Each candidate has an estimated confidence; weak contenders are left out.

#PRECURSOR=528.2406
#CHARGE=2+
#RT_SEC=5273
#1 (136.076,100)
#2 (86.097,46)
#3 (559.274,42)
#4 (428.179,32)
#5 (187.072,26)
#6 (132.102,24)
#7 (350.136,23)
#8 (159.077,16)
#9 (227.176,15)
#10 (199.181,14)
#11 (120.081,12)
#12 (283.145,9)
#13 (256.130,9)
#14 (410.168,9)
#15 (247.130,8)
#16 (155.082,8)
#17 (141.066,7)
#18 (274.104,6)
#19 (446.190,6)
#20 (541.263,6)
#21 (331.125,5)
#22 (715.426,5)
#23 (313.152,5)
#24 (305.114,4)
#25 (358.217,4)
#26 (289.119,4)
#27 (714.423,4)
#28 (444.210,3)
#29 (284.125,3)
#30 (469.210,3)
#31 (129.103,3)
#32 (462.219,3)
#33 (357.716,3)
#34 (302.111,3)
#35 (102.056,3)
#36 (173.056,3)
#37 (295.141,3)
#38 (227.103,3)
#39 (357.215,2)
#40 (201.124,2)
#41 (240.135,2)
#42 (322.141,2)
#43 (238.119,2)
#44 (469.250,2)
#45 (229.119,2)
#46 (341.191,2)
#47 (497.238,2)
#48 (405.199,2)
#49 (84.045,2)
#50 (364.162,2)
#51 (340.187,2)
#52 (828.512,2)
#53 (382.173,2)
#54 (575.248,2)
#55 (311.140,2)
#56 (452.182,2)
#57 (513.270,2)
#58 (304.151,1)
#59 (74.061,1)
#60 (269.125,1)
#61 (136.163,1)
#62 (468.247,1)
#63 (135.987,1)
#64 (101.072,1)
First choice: GEYFPGTGDL 99%
PTMs: none; Calculated mass: 1054.4607 Da; Error: +5.6 ppm; Matched intensity: 77%; Bonds covered: 8 of 9; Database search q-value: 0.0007; Measured neutral mass: 1054.467 Da; Residues whose order the peaks leave open: G1-E2
Labelled peaks: y1 = 132.102, y2 = 247.130, y3 = 304.151, y4 = 405.199, y5 = 462.219, y6 = 559.274, b2 = 187.072, b3 = 350.136, y2-H2O = 229.119, y5-H2O = 444.210, y6-H2O = 541.263, a2 = 159.077, a3 = 322.141, int. PG = 155.082, int. GD = 173.056, int. PGT-H2O = 238.119, int. PGT = 256.130, int. TGD = 274.104, int. YF-CO = 283.145, int. YF = 311.140, int. PGTG = 313.152, int. GTGD = 331.125, int. PGTGD = 428.179, immonium T = 74.061, immonium E-H2O = 84.045, immonium L/I = 86.097, immonium E = 102.056, immonium F = 120.081, immonium Y = 136.076

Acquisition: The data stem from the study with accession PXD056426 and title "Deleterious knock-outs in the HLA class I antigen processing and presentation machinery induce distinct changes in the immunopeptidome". The sample was sourced from Homo sapiens. The sample: strain: HAP1; material: cultured cells; extract: HLA class I immunopeptides (W6/32 immunoprecipitation). No digest: the peptides were measured without adding a protease. For these measurements the instrument was Q Exactive HF and fragmentation was done by HCD.